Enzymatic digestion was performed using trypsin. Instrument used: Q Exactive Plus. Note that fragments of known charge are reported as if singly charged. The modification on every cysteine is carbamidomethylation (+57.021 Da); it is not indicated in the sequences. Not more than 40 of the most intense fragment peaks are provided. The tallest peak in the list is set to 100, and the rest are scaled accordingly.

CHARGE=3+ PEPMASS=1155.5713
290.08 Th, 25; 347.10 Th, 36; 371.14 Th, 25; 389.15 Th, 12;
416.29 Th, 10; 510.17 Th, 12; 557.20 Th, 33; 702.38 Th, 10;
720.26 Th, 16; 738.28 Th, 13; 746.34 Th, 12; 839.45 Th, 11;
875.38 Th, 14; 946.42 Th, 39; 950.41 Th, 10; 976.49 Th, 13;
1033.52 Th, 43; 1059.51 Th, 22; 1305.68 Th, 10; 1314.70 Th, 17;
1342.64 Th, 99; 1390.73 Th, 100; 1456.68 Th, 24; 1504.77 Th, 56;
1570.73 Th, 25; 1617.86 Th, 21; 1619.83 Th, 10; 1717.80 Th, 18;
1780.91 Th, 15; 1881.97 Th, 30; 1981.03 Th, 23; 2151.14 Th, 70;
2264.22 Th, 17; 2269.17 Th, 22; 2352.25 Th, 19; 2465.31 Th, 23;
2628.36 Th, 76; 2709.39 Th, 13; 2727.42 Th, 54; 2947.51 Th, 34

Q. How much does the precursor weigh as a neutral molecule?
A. Take the m/z, subtract 1.00728, multiply what remains by 3, and you get 3463.692 Da.

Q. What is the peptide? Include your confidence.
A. EVCEGYVYNSIGIVTYLNPFIGHHNGDIVGK (0.99)

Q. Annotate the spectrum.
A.
y4	416.29
y7	702.38
y8	839.45
y9	976.49
y10	1033.52
y13	1390.73
y14	1504.77
y15	1617.86
y16	1780.91
y17	1881.97
y18	1981.03
y20	2151.14
y21	2264.22
y23	2465.31
y24	2628.36
y24^2	1314.70
y25	2727.42
y27	2947.51
b3	389.15
b6	738.28
y24-H2O^2	1305.68
y25-H2O	2709.39
b3-H2O	371.14
b5-H2O	557.20
b6-H2O	720.26
int(CE)	290.08
int(CEG)	347.10
int(CEGY)	510.17

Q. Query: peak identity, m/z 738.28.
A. The ion at m/z 738.28 is b6, corresponding to the first 6 residues (EVCEGY), charge 1+.

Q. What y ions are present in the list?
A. y4, y7, y8, y9, y10, y13, y14, y15, y16, y17, y18, y20, y21, y23, y24, y25 and y27.

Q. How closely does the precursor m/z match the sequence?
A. Referenced to the computed m/z of 1155.5696, the error is +1.4 ppm.